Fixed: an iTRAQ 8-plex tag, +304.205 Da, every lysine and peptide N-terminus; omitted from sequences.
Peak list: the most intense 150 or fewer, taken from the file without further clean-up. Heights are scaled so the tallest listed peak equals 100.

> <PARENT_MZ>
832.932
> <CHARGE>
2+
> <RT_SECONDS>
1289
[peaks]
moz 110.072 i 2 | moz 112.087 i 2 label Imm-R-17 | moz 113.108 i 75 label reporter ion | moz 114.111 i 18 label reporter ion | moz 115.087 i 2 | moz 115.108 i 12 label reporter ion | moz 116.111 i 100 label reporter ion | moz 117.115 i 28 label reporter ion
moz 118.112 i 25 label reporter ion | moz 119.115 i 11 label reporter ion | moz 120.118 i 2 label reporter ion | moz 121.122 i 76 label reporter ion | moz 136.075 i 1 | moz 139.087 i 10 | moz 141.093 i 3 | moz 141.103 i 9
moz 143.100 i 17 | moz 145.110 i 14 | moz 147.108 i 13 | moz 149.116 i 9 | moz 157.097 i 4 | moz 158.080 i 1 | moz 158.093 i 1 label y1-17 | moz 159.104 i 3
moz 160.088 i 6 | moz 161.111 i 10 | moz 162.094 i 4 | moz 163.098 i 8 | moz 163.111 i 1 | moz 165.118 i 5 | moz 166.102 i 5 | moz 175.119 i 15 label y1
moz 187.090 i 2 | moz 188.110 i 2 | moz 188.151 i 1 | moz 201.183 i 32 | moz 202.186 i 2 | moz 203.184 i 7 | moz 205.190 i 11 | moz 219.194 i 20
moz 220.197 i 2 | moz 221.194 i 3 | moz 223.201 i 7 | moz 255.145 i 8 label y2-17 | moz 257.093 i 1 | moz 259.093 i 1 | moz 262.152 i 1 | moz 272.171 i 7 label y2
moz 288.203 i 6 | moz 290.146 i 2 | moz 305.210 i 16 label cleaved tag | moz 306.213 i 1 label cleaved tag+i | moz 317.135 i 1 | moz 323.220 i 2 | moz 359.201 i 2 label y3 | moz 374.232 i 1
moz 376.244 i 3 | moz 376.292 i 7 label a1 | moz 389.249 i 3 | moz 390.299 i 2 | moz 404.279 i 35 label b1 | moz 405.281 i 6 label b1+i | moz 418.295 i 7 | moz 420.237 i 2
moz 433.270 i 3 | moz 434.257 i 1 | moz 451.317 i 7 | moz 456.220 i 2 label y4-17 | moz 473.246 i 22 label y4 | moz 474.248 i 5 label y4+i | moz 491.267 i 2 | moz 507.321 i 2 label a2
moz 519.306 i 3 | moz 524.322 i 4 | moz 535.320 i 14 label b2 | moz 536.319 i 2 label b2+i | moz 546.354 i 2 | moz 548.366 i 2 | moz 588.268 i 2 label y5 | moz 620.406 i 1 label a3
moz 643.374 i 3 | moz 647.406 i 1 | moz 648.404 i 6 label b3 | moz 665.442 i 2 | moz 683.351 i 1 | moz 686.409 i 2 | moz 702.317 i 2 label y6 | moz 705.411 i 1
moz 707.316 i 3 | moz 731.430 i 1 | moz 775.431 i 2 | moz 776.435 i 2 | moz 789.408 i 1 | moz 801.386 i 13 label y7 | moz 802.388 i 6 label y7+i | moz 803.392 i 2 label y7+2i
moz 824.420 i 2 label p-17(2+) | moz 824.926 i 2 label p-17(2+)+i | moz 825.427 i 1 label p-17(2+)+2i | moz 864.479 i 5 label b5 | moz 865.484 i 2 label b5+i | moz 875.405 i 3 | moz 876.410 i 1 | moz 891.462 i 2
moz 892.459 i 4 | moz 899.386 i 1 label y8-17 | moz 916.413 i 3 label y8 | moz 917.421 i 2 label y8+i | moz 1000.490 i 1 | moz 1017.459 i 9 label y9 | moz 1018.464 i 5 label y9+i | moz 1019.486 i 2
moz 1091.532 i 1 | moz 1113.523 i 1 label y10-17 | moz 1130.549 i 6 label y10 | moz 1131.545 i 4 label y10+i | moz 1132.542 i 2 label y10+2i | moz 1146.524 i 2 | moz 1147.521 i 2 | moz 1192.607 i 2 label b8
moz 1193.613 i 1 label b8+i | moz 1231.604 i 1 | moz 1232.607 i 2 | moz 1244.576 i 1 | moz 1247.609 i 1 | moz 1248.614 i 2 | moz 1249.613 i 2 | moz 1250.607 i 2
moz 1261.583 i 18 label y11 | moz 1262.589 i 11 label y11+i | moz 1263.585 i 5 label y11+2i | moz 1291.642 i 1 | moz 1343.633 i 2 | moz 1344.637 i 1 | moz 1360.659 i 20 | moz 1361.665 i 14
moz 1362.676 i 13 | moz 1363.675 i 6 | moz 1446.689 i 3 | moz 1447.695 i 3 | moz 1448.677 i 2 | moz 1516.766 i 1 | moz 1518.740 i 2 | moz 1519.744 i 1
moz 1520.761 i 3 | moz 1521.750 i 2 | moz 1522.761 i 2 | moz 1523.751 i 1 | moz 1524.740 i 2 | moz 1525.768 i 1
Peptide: VMITDVNDNSPR [0.99]
Mods: only the fixed ones
Chemical formula: C62[13C]7H117N20[15N]O24S
Intensity explained: 61%
Backbone bonds with an ion: 11 of 11
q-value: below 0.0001

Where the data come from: Taxon: Acanthochromis polyacanthus. Experimental condition: material: whole brain; time: juvenile, 5 weeks old; extract: protein, tryptic peptides, SCX fractionated; mixed channels: control and elevated CO2 (short-term, long-term, inter-generational) for sensitive and tolerant parental phenotypes. The proteins underwent trypsin digestion. Measurements were performed with Q Exactive HF as the instrument.